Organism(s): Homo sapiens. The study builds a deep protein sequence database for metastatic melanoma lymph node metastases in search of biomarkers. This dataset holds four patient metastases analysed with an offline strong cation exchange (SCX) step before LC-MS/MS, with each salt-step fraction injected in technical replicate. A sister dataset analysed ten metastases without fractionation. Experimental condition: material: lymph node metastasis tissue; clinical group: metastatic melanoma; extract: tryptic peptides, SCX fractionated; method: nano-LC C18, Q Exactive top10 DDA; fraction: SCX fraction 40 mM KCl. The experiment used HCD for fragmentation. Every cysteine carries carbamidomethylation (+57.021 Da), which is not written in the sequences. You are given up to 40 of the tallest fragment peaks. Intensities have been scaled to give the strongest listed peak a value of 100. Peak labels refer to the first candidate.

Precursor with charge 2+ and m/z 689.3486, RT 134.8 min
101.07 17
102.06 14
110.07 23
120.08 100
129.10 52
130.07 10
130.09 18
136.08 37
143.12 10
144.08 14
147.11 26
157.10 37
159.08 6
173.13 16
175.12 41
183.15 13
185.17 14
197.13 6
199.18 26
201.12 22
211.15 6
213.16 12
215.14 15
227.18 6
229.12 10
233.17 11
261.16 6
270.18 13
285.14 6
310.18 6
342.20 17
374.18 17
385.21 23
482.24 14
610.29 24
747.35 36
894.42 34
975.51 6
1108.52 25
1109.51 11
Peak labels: 101.07: imm Q | 110.07: imm H | 120.08: imm F | 129.10: a1 | 136.08: imm Y | 157.10: b1 | 175.12: y1 | 201.12: int(ID-CO) | 229.12: int(ID) | 270.18: b2 | 285.14: int(FH) | 374.18: y6²⁺ | 385.21: b3 | 482.24: y4 | 610.29: y5 | 747.35: y6 | 894.42: y7 | 1108.52: y9
Proposed peptide: [Carbamyl]-LIDVFHQYSGR - firm
Precursor error: -0.8 ppm
Explained intensity: 66%
Backbone bonds with an ion: 8 of 10
Source protein: Protein S100-B (S100B, P04271)
Residues: 11-21
Taxon: Homo sapiens